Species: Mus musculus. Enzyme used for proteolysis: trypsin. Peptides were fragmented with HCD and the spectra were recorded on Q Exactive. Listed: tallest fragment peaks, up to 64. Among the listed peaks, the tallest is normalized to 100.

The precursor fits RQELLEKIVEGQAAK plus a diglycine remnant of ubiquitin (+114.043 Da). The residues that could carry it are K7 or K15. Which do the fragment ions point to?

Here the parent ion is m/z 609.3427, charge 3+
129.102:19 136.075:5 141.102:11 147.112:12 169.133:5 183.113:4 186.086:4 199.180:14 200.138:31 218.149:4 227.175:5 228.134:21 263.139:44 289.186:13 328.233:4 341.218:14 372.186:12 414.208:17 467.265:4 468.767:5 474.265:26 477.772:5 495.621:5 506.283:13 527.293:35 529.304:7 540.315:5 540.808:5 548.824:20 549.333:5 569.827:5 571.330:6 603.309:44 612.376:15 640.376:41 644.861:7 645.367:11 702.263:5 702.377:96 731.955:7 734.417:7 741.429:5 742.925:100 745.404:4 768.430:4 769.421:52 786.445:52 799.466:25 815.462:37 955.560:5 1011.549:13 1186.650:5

The location is K7: RQELLEK[GG]IVEGQAAK. Agreement with y6 at 603.309, y7 at 702.377 and y8 at 815.462 is found for K7 but not for K15.

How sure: 99%
Peaks accounted for: 147.112 [y1 +K], 218.149 [y2 +A], 289.186 [y3 +A], 474.265 [y5 +GQ], 603.309 [y6 +E], 702.377 [y7 +V], 815.462 [y8 +I], 529.304 [y9^2+ +K[GG]], 1186.650 [y10 +E], 414.208 [b3 +RQE], 527.293 [b4 +L], 640.376 [b5 +L], 769.421 [b6 +E], 1011.549 [b7 +K[GG]], 506.283 [b7^2+], 129.102 [y1-H2O], 200.138 [y2-H2O], 741.429 [a6], 186.086 [int. GQ], 199.180 [int. LL-CO], 227.175 [int. LL], 372.186 [int. EK[GG]]